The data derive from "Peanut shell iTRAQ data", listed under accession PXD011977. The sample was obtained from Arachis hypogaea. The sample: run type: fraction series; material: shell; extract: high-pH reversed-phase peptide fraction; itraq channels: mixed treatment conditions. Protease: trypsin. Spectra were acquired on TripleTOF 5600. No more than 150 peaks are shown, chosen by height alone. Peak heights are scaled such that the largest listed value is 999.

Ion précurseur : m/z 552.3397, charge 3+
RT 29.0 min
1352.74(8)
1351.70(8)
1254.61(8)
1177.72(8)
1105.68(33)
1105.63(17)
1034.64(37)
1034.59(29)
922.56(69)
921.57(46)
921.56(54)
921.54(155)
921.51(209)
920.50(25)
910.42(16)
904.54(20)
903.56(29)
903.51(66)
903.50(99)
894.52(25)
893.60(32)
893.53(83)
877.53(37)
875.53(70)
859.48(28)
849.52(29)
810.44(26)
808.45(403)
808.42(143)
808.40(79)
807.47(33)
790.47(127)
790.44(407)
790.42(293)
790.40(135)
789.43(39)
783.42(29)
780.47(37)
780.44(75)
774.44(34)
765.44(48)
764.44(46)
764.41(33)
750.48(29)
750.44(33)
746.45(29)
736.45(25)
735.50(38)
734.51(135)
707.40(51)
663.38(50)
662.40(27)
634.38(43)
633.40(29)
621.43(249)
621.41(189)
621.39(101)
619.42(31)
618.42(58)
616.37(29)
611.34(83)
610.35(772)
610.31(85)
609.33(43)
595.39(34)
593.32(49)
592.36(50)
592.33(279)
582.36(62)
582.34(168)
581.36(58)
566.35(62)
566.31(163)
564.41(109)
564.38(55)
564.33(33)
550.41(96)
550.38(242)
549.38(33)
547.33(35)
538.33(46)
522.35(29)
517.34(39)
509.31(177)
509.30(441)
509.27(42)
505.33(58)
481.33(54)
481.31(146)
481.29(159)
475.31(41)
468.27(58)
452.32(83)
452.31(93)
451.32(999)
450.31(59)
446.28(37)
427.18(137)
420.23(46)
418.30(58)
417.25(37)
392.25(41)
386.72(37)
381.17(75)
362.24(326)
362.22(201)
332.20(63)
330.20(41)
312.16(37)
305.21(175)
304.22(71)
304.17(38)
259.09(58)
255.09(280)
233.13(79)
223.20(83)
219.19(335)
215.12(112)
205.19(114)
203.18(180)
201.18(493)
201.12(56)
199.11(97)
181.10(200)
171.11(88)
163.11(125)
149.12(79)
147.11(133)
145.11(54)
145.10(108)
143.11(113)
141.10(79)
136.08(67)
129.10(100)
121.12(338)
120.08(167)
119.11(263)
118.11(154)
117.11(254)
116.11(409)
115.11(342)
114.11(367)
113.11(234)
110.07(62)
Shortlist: {"[+304.2054]-GFTPTILAVK[+304.2054]": "secure, 99%"}
Modifications: an iTRAQ 8-plex tag on the N-terminus and an iTRAQ 8-plex tag on K10 | Chemical formula: C64[13C]14H131N17[15N]2O19 | Calculated mass: 1654.0279 Da | Matched intensity: 46% | Observed mass: 1653.997 Da
Identified fragments: y(1)+ +K[+304.2054] at 451.32; y(2)+ +V at 550.38; y(3)+ +A at 621.43; y(4)+ +L at 734.51; b(1)+ +[+304.2054]-G at 362.24; b(2)+ +F at 509.30; b(3)+ +T at 610.35; b(4)+ +P at 707.40; b(5)+ +T at 808.45; b(6)+ +I at 921.54; b(7)+ +L at 1034.64; b(8)+ +A at 1105.63; b(3)-H2O+ at 592.33; b(5)-H2O+ at 790.44; b(6)-H2O+ at 903.51; a(2)+ at 481.31; a(3)+ at 582.36; a(6)+ at 893.53; PTILAV internal at 595.39; intact tag at 305.21; reporter ion at 113.11; reporter ion at 114.11; reporter ion at 115.11; reporter ion at 116.11; reporter ion at 117.11; reporter ion at 118.11; reporter ion at 119.11; reporter ion at 121.12; y(1)+ iso1 at 452.32; y(4)+ iso1 at 735.50; b(6)+ iso1 at 922.56